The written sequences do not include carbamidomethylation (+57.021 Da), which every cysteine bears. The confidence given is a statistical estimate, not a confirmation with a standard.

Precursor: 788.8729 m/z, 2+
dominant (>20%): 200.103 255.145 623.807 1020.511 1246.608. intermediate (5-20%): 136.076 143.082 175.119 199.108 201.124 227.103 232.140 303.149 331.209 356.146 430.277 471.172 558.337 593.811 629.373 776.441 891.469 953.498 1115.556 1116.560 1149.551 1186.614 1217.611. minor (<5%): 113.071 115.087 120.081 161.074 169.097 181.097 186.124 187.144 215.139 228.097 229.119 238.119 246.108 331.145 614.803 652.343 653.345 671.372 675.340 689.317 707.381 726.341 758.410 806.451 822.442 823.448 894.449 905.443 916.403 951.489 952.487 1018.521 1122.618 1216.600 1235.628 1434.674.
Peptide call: AAGMPEEDFAQVVGR, probability 99%
Modifications: none
Molecular formula: C67H105N19O23S
Monoisotopic mass: 1575.7351 Da
Mass error: -2.5 ppm
Explained intensity: 65%
Bond coverage: 13 of 14
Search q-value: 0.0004
Order not fixed by the main ion series: none
Annotation: a2 115.087, imm F 120.081, b2 143.082, y1 175.119, PE-CO internal 199.108, b3 200.103, PE internal 227.103, y2 232.140, a4 303.149, b4 331.145, y3 331.209, PEE internal 356.146, y4 430.277, PEED internal 471.172, y5 558.337, y11-H2O(2+) 614.803, y11(2+) 623.807, y6 629.373, y7 776.441, y8 891.469, y9 1020.511, y10 1149.551, y11 1246.608, y13 1434.674
Another precursor seems to contribute: SGTLTYEAVFQTTR [z=2] - b3 246.108, y5 652.343, y7 822.442, y8 951.489

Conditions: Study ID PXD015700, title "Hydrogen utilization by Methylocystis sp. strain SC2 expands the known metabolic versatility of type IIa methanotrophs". Sampled organism(s): Methylocystis hydrogenophila. Recorded for this sample: strain: SC2; material: cells. Protein digestion was performed with trypsin. The data come from Q Exactive.